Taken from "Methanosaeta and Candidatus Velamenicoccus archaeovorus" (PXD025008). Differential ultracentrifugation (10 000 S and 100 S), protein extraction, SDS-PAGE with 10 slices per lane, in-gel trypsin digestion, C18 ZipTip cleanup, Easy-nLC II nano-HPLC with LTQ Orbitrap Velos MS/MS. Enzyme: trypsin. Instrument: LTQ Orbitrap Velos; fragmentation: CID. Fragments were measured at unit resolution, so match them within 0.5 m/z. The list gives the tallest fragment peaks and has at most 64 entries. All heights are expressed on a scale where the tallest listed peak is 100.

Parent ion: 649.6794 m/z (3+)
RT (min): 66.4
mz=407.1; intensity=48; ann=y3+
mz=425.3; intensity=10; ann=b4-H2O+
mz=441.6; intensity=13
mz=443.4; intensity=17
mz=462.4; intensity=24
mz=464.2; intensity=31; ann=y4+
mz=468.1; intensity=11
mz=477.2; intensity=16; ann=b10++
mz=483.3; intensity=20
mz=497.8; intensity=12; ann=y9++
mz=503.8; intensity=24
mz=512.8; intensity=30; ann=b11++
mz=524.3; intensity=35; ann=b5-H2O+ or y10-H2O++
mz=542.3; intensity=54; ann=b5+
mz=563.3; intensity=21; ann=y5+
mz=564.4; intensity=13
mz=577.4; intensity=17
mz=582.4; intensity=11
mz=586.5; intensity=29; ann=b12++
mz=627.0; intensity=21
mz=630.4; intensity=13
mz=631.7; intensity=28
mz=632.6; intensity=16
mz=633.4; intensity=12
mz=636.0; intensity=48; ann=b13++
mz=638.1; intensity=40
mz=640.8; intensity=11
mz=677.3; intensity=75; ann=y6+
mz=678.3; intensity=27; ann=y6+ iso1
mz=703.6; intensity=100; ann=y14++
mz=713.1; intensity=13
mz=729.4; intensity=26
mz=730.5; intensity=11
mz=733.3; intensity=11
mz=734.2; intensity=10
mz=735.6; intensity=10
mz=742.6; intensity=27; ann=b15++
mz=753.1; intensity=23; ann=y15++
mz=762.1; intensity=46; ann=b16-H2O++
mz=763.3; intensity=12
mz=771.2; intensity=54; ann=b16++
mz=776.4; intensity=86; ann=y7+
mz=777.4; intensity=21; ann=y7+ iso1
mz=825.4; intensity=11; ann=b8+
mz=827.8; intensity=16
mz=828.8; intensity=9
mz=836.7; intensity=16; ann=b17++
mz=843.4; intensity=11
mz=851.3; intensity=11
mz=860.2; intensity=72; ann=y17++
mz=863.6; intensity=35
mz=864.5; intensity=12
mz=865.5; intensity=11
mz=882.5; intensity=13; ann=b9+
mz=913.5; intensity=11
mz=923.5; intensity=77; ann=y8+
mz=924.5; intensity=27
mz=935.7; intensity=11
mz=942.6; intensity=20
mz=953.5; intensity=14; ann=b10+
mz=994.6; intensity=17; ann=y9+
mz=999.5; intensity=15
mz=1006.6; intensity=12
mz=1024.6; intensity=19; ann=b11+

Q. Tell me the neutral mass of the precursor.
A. From (m/z − 1.00728) × 3 we get 1946.016 Da.

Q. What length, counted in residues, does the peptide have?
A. The peptide is 19 residues long.

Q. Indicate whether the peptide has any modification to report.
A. No modification to report.

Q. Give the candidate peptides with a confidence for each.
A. VETIVPSVGAAFVNVGMEK (prob. 99%)

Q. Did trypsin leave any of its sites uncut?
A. Missed cleavages: none.

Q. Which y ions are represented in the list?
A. y3, y4, y5, y6, y7, y8, y9, y14, y15 and y17.